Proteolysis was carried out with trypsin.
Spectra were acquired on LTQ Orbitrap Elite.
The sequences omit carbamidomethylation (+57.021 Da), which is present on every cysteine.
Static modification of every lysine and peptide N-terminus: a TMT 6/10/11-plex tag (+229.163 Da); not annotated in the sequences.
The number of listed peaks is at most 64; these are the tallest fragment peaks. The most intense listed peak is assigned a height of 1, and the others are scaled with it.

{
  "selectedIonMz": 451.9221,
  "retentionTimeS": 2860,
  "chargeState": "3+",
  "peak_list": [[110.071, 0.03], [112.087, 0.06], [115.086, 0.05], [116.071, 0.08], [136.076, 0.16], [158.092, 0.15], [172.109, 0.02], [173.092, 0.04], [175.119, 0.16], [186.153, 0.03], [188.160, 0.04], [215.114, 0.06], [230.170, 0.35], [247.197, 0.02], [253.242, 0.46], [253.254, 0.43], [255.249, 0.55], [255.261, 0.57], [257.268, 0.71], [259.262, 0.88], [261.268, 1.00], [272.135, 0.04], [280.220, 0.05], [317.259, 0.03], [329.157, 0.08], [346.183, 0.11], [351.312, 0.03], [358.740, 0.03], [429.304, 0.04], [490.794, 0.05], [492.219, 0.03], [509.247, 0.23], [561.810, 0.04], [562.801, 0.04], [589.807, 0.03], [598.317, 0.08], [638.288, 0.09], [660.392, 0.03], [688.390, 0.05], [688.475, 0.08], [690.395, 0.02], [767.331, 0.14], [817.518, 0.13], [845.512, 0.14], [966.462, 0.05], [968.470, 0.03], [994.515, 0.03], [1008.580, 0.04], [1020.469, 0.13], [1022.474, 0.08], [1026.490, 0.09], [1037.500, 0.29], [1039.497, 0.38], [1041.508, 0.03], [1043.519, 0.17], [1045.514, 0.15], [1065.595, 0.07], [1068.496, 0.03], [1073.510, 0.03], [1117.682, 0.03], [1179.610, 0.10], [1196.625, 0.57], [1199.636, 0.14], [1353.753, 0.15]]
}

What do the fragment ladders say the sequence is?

Precursor at m/z 451.9221 and 3+, hence neutral mass 1352.744 Da.

From a start of water plus a proton (19.018), the y ions read from the C-terminal end:
y1 175.119: +156.101 = R
y? 346.183: +171.064 = possibly G + N
y? 509.247: +163.064 = Y
y? 638.288: +129.041 = E
y? 767.331: +129.043 = E
Gap from the last y ion to MH+: 586.42 = K(+229.16) with the terminal +229.16

b series, reading in from the N-terminus, initial value a proton (1.007):
b? 845.512: +844.505 = a stretch of undetermined residues
b? 1008.580: +163.068 = Y
b? 1065.595: +57.015 = G
Spacing between the final b ion and MH+ minus water: 270.15 = possibly N + R

Joining the ladders at b 1065.595 and y 175.119: 114.05 = a mass that would fit N, or G + G

That gives KEEYG[114.05 Da]R; these steps do not settle the rest.

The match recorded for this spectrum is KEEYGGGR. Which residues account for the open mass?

GG accounts for the 114.05 gap (calc. 114.043).
The peptide's calculated mass is 1352.745 Da.

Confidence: 0.99
Ions assigned:
175.119 y1
346.183 y4
509.247 y5
638.288 y6
767.331 y7
358.740 b2++
845.512 b3
1008.580 b4
1065.595 b5
561.810 b6++
158.092 y1-NH3
215.114 y2-NH3
272.135 y3-NH3
329.157 y4-NH3
492.219 y5-NH3
688.475 a2
817.518 a3
1353.753 prec
112.087 immonium R-NH3
136.076 immonium Y
230.170 whole tag